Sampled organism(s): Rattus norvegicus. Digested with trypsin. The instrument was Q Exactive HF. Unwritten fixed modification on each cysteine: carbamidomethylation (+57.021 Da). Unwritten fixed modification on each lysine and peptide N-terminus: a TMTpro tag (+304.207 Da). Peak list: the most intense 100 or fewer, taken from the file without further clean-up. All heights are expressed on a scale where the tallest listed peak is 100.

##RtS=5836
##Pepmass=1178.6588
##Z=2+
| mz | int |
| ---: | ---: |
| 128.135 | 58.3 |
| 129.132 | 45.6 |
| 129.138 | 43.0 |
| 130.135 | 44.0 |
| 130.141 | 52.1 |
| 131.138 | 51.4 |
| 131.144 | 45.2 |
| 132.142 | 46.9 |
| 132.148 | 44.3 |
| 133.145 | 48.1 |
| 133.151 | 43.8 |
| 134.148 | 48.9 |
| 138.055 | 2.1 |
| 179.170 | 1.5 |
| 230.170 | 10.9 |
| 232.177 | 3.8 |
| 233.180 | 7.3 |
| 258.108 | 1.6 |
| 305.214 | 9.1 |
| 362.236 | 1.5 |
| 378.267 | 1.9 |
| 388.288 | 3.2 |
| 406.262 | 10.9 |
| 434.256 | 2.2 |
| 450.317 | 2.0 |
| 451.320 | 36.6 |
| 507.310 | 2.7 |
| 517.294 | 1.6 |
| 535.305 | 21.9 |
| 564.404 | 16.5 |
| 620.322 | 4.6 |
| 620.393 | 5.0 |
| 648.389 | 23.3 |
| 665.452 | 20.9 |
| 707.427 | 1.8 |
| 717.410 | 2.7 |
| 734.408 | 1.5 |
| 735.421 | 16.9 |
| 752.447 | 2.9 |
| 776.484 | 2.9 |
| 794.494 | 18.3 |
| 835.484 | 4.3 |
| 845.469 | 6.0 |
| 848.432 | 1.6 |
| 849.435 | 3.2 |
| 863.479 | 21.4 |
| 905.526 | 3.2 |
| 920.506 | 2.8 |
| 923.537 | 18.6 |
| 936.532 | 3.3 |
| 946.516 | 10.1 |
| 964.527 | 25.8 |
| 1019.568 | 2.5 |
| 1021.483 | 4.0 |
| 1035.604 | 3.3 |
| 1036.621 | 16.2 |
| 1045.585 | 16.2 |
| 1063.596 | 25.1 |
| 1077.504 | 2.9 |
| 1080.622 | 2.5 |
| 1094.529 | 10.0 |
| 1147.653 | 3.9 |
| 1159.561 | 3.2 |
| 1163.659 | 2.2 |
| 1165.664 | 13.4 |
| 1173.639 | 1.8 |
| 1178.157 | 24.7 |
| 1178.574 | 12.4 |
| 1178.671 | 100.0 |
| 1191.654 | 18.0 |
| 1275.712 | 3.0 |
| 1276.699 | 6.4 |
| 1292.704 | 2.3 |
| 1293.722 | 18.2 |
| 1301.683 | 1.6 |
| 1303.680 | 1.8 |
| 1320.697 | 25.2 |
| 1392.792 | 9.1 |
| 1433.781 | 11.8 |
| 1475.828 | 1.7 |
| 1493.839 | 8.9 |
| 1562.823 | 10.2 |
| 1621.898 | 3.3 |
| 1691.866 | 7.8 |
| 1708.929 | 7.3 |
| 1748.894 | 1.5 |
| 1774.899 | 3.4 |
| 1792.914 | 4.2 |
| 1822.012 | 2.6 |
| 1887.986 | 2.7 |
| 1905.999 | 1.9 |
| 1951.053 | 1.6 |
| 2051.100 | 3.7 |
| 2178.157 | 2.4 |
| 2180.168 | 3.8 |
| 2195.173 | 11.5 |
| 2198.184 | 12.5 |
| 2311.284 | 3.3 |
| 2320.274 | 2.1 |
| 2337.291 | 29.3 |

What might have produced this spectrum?
TELSQTVQELEETLK, near certain, 99%

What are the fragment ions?
reporter at 128.14, reporter at 129.13, reporter at 129.14, reporter at 130.14, reporter at 130.14, reporter at 131.14, reporter at 131.14, reporter at 132.14, reporter at 132.15, reporter at 133.15, reporter at 133.15, reporter at 134.15, internal QE at 258.11, cleaved tag at 305.21, a1 at 378.27, b1 at 406.26, y1 at 451.32, a2 at 507.31, b2-18 at 517.29, b2 at 535.31, y2 at 564.40, a3 at 620.39, b3 at 648.39, y3 at 665.45, a4 at 707.43, b4-18 at 717.41, b4 at 735.42, y4-18 at 776.48, y4 at 794.49, a5 at 835.48, b5-18 at 845.47, b5 at 863.48, y5-18 at 905.53, y5 at 923.54, a6 at 936.53, b6-18 at 946.52, b6 at 964.53, a7 at 1035.60, y6 at 1036.62, b7-18 at 1045.59, b7 at 1063.60, y7-18 at 1147.65, a8 at 1163.66, y7 at 1165.66, b8-18 at 1173.64, b8 at 1191.65, y8-18 at 1275.71, y8-17 at 1276.70, a9 at 1292.70, y8 at 1293.72, b9-17 at 1303.68, b9 at 1320.70, y9 at 1392.79, b10 at 1433.78, y10-18 at 1475.83, y10 at 1493.84, b11 at 1562.82, y11 at 1621.90, b12 at 1691.87, y12 at 1708.93, b13-18 at 1774.90, b13 at 1792.91, y13 at 1822.01, b14-18 at 1887.99, b14 at 1906.00, y14 at 1951.05